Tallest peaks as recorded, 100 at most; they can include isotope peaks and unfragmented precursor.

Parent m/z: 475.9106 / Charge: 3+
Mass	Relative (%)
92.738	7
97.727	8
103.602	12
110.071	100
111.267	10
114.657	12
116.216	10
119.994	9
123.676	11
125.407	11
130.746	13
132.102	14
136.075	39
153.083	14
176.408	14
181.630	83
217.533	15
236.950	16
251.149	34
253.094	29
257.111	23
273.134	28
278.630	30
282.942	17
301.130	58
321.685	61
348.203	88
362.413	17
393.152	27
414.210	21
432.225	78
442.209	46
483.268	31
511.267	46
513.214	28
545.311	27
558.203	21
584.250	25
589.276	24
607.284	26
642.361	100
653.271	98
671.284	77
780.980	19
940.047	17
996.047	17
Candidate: LM(ox)HDASLPLHYL, probability 0.90; alternatively LMH(ox)DASLPLHYL, probability 0.05
Chemical formula: C65H100N16O18S
Calculated monoisotopic mass: 1424.7122 Da
Cleavages seen: 7 of 11
Neutral mass: 1424.710 Da
Residues whose order the peaks leave open: L1-D4, H10-Y11
Fragment annotation for the first candidate:
y1 132.102
y3 432.225
y4 545.311
y5 642.361
y5^2+ 321.685
b4 513.214
b4^2+ 257.111
b5 584.250
b6 671.284
b6-CH4SO 607.284
b6-H2O 653.271
LH internal 251.149
HD internal 253.094
HY-CO internal 273.134
HY internal 301.130
PLH internal 348.203
PLHY internal 511.267
imm. H 110.071
imm. Y 136.075

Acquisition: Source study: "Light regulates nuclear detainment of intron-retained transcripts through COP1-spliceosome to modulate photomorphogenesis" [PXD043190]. Organism(s): Arabidopsis thaliana. Conditions of this sample: genotype: DCS1 overexpression (YFP tag); treatment: immunoprecipitation bait DCS1 (YFP tag). Digestion protease: trypsin. Instrument used: Orbitrap Fusion. Fragmentation used: HCD.